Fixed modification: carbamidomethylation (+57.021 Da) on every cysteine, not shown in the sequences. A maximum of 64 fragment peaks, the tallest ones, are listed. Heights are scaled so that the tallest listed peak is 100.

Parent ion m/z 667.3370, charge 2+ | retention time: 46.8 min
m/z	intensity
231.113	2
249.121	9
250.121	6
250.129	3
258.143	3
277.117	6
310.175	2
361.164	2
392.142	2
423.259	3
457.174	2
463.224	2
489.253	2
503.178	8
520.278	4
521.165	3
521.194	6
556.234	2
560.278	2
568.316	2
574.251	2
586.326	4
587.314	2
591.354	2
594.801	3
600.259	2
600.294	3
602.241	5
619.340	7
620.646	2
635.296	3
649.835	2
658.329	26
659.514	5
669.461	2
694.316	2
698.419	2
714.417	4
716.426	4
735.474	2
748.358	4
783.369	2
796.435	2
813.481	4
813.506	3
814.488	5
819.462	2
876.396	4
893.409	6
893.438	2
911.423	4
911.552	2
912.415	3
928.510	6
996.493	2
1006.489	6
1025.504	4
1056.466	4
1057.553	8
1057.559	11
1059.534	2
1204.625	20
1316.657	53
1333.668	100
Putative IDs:
1. EFEDVKYIYK, probability 0.99
Error: -0.5 ppm | Observed mass: 1332.659 Da | Order not shown by the fragments: Y9-K10
Fragment assignments: 1333.668: prec, 658.329: prec-H2O++, 1204.625: y9, 1057.559: y8, 249.121: a2, 503.178: b4-H2O, 521.194: b4, 928.510: y7, 277.117: b2, 1006.489: b8-H2O, 893.409: b7-H2O, 602.241: b5-H2O, 714.417: y5, 911.423: b7, 813.481: y6, 520.278: y8-H2O++, 748.358: b6, 586.326: y4, 423.259: y3, 310.175: y2, 392.142: internal-FED, 568.316: y4-H2O

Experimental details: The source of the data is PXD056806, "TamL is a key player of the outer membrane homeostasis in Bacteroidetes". Origin (species): Flavobacterium johnsoniae. The sample: medium: CYE medium. The peptides result from digestion with trypsin. The instrument used was timsTOF Pro.